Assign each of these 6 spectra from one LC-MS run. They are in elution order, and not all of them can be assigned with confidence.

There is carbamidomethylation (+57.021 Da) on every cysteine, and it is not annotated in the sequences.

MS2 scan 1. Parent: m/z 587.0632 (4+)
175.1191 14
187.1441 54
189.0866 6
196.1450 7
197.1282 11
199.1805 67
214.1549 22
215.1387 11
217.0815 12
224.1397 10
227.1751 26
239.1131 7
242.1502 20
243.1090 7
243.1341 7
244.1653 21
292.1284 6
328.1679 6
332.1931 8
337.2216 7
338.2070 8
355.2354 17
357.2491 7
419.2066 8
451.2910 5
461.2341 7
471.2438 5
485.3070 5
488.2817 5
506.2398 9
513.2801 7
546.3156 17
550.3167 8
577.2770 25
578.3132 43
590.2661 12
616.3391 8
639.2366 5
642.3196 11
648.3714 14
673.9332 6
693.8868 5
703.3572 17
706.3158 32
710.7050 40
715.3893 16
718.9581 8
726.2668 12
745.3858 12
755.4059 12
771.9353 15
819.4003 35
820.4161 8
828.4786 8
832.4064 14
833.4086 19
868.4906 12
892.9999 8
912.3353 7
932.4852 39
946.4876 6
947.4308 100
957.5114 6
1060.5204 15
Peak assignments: {"175.1191": "y1 +R", "338.2070": "y8³⁺", "550.3167": "y9²⁺ +S", "715.3893": "y12²⁺ +SKD", "771.9353": "y13²⁺ +L", "828.4786": "y14²⁺ +L", "892.9999": "y15²⁺ +E", "957.5114": "y16²⁺ +E", "710.7050": "y18³⁺ +SE", "215.1387": "b2 +TI", "197.1282": "b2-H2O", "187.1441": "a2"}
Likeliest peptide: TISEEELLSKDSIRPEDVKR as its M+1 isotope (highly likely, 90%)
Protein's organism: Nematostella vectensis; Neutral mass: 2344.224 Da (M+1 peak); Residues the ladder does not order: T1-I2, S3-E4, S9-D11, I13-K19

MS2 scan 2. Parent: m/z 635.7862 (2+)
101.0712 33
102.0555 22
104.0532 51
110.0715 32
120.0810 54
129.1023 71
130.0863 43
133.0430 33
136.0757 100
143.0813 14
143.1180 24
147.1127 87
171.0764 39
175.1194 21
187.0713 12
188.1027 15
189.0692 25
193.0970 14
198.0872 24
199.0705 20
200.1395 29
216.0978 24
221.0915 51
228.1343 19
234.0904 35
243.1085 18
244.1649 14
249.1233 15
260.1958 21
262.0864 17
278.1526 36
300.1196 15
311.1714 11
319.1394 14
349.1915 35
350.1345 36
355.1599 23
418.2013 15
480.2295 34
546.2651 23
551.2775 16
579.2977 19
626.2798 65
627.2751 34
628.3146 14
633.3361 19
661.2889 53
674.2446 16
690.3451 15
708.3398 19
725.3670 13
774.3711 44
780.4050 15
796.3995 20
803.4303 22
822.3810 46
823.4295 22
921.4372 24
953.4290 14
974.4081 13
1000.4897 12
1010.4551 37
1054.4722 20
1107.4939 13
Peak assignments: {"147.1127": "y1 +K", "278.1526": "y2 +M", "349.1915": "y3 +A", "480.2295": "y4 +M", "579.2977": "y5 +V", "708.3398": "y6 +E", "822.3810": "y7 +N", "953.4290": "y8 +M", "1054.4722": "y9 +T", "216.0978": "b2 +QS", "129.1023": "y1-H2O", "130.0863": "y1-NH3", "198.0872": "b2-H2O", "199.0705": "b2-NH3", "300.1196": "b3-NH3", "674.2446": "b6-NH3", "974.4081": "b9-H2O", "101.0712": "a1", "188.1027": "a2", "626.2798": "precursor-H2O²⁺", "102.0555": "imm(E)", "104.0532": "imm(M)"}
Likeliest peptide: QSTMNEVMAMK as its M+1 isotope (almost certain, 99%)
Protein's organism: Nematostella vectensis; Neutral mass: 1269.558 Da (M+1 peak); Residues the ladder does not order: Q1-S2

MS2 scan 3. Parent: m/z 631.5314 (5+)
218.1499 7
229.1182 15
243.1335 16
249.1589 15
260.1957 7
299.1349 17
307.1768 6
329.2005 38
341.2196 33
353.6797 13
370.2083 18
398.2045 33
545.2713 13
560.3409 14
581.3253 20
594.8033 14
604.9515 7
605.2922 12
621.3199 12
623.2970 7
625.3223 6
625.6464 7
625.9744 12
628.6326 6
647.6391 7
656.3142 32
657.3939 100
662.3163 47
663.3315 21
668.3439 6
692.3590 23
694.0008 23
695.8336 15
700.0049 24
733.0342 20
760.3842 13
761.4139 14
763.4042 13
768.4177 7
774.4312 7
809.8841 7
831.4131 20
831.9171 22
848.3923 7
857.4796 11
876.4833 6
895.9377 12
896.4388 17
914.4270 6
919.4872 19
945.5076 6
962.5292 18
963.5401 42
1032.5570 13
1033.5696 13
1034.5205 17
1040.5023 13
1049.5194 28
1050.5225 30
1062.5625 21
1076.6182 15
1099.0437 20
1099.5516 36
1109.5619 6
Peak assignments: {"260.1957": "y2 +IK", "560.3409": "y5 +SNV", "657.3939": "y6 +P", "329.2005": "y6²⁺", "857.4796": "y8 +AE", "1032.5570": "y19²⁺", "545.2713": "b10²⁺", "594.8033": "b11²⁺ +V", "695.8336": "b13²⁺ +SD", "809.8841": "b15²⁺ +LD", "628.6326": "b17³⁺ +QH", "662.3163": "b18³⁺ +T", "1049.5194": "b19²⁺ +L", "700.0049": "b19³⁺", "1099.0437": "b20²⁺ +V", "733.0342": "b20³⁺", "768.4177": "y7-H2O", "1040.5023": "b19-H2O²⁺", "299.1349": "internal PSN", "398.2045": "internal PSNV", "1099.5516": "b20²⁺+i"}
Likeliest peptide: TAVIDHISHDVSDLDQHTLVVAEPSNVIK as its M+1 isotope (highly likely, 90%)
Protein's organism: Nematostella vectensis; Neutral mass: 3152.621 Da (M+1 peak); Residues the ladder does not order: T1-D10, S12-D13, L14-D15, Q16-H17, A22-E23, S25-V27, I28-K29

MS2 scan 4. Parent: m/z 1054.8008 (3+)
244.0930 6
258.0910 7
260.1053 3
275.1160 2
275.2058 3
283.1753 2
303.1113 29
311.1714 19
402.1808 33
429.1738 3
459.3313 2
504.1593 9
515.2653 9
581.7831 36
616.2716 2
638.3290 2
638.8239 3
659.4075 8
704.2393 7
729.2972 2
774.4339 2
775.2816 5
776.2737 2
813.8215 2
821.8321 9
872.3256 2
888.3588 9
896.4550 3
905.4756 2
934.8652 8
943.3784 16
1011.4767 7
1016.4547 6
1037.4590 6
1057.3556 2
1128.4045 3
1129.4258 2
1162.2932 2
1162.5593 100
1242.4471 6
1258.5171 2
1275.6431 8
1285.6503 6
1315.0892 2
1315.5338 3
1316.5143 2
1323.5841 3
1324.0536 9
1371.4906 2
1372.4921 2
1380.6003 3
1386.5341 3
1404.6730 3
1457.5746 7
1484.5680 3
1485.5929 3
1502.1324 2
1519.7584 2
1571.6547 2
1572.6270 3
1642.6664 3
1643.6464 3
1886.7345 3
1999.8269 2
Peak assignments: none
Likeliest peptide: no confident match
Neutral mass: 3161.381 Da

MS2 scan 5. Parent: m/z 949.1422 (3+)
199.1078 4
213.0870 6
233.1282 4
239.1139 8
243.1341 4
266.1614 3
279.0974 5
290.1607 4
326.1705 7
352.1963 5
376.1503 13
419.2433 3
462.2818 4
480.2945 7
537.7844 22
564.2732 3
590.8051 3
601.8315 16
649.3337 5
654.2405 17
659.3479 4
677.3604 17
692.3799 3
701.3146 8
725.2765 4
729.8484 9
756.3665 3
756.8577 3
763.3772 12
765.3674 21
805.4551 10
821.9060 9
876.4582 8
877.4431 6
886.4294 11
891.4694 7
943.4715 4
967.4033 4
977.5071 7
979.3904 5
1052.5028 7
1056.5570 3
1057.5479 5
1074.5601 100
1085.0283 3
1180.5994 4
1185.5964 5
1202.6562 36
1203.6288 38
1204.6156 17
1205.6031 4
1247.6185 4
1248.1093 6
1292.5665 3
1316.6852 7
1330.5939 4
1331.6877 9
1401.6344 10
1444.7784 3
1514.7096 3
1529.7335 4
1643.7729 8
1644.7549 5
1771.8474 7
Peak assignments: {"419.2433": "y3 +IMR", "649.3337": "y5 +TE", "763.3772": "y6 +N", "876.4582": "y7 +I", "977.5071": "y8 +T", "1074.5601": "y9 +P", "537.7844": "y9²⁺", "1316.6852": "y11 +LE", "266.1614": "b2 +KH", "480.2945": "b4 +TL", "805.4551": "b7 +PDL", "1180.5994": "b10 +PYD", "590.8051": "b10²⁺", "729.8484": "b12²⁺ +YD", "1529.7335": "b13 +A", "765.3674": "b13²⁺", "821.9060": "b14²⁺ +L", "1771.8474": "b15 +E", "886.4294": "b15²⁺", "1056.5570": "y9-H2O", "1185.5964": "y10-H2O", "462.2818": "b4-H2O", "756.3665": "b13-H2O²⁺", "756.8577": "b13-NH3²⁺", "943.4715": "precursor-NH3³⁺", "199.1078": "internal PT", "213.0870": "internal PD", "239.1139": "internal HT", "243.1341": "internal LE", "279.0974": "internal YD", "326.1705": "internal LPD", "352.1963": "internal HTL", "376.1503": "internal PYD", "654.2405": "internal PYDYD", "701.3146": "internal PDLPYD", "725.2765": "internal PYDYDA"}
Likeliest peptide: KHTLPDLPYDYDALEPTINTEIMR (almost certain, 99%)
Protein's organism: Nematostella vectensis; Neutral mass: 2844.405 Da; Residues the ladder does not order: K1-H2, T3-L4, P5-L7, P8-D10, Y11-D12, T20-E21, I22-R24

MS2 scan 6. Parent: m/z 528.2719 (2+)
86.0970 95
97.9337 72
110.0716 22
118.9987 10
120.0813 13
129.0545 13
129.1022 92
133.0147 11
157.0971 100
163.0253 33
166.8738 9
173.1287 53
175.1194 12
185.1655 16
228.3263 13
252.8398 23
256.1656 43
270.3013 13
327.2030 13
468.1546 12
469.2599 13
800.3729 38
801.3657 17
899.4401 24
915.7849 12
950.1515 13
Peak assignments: {"175.1194": "y1 +R", "469.2599": "y3 +FF", "800.3729": "y6 +AME", "899.4401": "y7 +V", "157.0971": "b1 +[Carbamyl]-I", "256.1656": "b2 +V", "327.2030": "b3 +A", "129.1022": "a1", "86.0970": "imm(L/I)", "120.0813": "imm(F)"}
Likeliest peptide: [Carbamyl]-IVAMEFFR (highly likely, 90%)
Protein's organism: Nematostella vectensis; Neutral mass: 1054.529 Da; Residues the ladder does not order: M4-E5

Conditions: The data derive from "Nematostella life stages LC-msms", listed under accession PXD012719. The sample analysed here came from Nematostella vectensis. Protease: trypsin. The instrument was Q Exactive, and the fragmentation method was HCD.